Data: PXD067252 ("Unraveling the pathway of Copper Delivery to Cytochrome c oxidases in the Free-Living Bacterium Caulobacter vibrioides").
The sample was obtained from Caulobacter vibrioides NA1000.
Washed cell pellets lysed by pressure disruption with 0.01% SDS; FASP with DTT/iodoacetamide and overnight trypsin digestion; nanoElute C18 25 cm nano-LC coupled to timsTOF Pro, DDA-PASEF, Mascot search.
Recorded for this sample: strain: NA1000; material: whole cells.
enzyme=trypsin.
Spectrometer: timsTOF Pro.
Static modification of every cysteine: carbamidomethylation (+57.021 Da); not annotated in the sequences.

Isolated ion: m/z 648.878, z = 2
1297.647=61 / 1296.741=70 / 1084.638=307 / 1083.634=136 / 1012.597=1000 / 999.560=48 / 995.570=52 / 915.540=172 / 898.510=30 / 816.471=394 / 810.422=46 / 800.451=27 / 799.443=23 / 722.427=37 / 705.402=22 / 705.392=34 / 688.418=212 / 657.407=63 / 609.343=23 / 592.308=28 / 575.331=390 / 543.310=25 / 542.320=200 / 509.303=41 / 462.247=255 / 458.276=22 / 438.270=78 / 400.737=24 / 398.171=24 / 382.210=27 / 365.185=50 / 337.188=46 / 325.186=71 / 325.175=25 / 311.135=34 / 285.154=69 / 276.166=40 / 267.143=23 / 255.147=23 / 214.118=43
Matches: {"VNAPVQLIWTR": 0.99}
Modified residues: none
Molecular formula: C60H97N17O15
Theoretical neutral mass: 1295.7350 Da
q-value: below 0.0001
Protein: Membrane-bound aldehyde dehydrogenase, large subunit (CCNA_02352, A0A0H3CA84)
Location: 418-428
Taxon: Caulobacter vibrioides
Measured neutral mass: 1295.741 Da
Peaks accounted for: 214.118 -> b2; 267.143 -> b3-18; 276.166 -> y2; 285.154 -> b3; 325.186 -> int. PVQ; 365.185 -> b4-17; 382.210 -> b4; 438.270 -> int. PVQL; 458.276 -> y7^2+; 462.247 -> y3; 542.320 -> y9^2+; 575.331 -> y4; 592.308 -> b6-17; 609.343 -> b6; 688.418 -> y5; 705.392 -> b7-17; 722.427 -> b7; 799.443 -> y6-17; 816.471 -> y6; 898.510 -> y7-17; 915.540 -> y7; 995.570 -> y8-17; 1012.597 -> y8; 1083.634 -> y9; 1296.741 -> precursor